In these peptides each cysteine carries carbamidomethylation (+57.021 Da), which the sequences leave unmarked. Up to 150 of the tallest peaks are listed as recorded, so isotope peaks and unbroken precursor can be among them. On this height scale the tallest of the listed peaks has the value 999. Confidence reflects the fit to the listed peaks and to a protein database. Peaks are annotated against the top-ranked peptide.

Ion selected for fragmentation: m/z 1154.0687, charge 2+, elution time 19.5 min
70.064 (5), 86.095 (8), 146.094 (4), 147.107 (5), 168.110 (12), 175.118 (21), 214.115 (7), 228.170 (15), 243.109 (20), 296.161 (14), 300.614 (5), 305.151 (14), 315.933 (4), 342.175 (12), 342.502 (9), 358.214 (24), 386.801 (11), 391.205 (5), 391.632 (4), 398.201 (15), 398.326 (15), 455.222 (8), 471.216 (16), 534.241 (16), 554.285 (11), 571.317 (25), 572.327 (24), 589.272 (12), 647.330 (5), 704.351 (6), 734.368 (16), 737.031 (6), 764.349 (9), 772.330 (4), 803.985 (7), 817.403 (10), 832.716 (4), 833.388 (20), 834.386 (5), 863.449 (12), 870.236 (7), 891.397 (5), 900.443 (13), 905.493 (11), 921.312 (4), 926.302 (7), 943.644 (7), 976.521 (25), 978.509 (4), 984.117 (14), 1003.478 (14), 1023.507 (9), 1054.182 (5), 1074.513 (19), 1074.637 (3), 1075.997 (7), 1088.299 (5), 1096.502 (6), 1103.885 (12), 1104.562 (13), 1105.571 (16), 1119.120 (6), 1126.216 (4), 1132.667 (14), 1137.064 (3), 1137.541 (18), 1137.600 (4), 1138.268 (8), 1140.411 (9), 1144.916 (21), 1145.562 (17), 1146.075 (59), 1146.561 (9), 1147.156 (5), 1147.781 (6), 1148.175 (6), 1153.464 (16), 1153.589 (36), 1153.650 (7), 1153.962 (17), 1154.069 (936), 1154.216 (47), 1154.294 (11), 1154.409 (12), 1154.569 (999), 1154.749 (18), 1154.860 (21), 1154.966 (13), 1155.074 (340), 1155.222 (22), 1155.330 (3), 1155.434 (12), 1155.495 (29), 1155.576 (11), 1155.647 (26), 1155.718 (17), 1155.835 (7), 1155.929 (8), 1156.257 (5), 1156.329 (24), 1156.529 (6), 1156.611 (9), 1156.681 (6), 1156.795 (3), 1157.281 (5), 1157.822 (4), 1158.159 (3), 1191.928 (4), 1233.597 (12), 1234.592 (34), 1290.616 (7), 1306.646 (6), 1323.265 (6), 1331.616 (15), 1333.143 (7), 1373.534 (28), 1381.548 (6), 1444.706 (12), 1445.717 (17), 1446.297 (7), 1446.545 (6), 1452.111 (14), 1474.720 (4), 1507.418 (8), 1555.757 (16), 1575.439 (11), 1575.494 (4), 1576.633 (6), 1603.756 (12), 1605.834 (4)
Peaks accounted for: 86.10 -> L/I immonium | 175.12 -> y1 | 342.18 -> QNV internal | 358.21 -> b3 | 455.22 -> b4-NH3 | 534.24 -> y4 | 554.29 -> b5-NH3 | 571.32 -> b5 | 647.33 -> y5 | 704.35 -> y6 | 734.37 -> b6 | 833.39 -> y7 | 834.39 -> y7 isotope | 976.52 -> b8 | 1003.48 -> y9 | 1074.51 -> y10 | 1104.56 -> b9 | 1105.57 -> b9 isotope | 1145.56 -> prec-NH3^2+ | 1154.07 -> prec^2+ | 1233.60 -> b10 | 1331.62 -> y12 | 1444.71 -> y13 | 1445.72 -> y13 isotope | 1474.72 -> b13 | 1555.76 -> y14-H2O | 1603.76 -> b14
Peptide call: KTQNVYELQEAGIEGICQAR (0.99)
Mods: only the fixed ones; Formula: C97H159N29O34S; Calculated monoisotopic mass: 2306.1325 Da; Explained intensity: 35%; Bond coverage: 13 of 19; Neutral mass: 2306.123 Da; Residues whose order the peaks leave open: K1-Q3, N4-V5, G12-I13, C17-A19

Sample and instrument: The proteins underwent trypsin digestion. MS2 fragmentation method: CID.